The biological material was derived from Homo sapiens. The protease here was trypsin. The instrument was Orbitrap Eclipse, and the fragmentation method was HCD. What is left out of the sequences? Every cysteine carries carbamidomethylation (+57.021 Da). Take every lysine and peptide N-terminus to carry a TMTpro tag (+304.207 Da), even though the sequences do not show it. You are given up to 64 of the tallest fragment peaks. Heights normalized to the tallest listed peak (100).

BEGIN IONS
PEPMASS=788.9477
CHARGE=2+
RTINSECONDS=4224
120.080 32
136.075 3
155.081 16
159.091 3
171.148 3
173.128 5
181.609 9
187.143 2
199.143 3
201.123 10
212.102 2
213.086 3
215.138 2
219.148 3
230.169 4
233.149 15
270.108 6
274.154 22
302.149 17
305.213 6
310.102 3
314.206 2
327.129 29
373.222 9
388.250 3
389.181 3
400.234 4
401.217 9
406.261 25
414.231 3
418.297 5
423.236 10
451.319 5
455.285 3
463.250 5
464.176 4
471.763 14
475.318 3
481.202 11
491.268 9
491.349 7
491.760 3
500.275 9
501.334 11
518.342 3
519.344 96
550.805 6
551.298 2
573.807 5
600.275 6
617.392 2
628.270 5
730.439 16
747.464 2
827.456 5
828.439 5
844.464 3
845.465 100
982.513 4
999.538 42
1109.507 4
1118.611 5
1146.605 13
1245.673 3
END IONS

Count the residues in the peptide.
It contains 12 residues.

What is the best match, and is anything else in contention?
TIPNDPGFVVTL (0.99)

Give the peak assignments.
120.080	F immonium
155.081	internal-PG
171.148	internal-VV-CO
173.128	internal-VT-CO
199.143	internal-VV
201.123	internal-VT
212.102	internal-PN
213.086	internal-DP
215.138	y2-H2O
233.149	y2
270.108	internal-DPG
302.149	internal-PGF
305.213	whole tag
314.206	y3-H2O
327.129	internal-PND
401.217	internal-PGFV
406.261	b1
481.202	internal-PNDPG
491.349	a2
501.334	b2-H2O
519.344	b2
628.270	internal-PNDPGF
730.439	b4
827.456	b5-H2O
828.439	b5-NH3
845.465	b5
982.513	b7-NH3
999.538	b7
1118.611	a8
1146.605	b8
1245.673	b9

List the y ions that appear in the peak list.
y2.

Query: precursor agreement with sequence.
The calculated m/z equals 788.9489; accordingly, the error equals -1.6 ppm.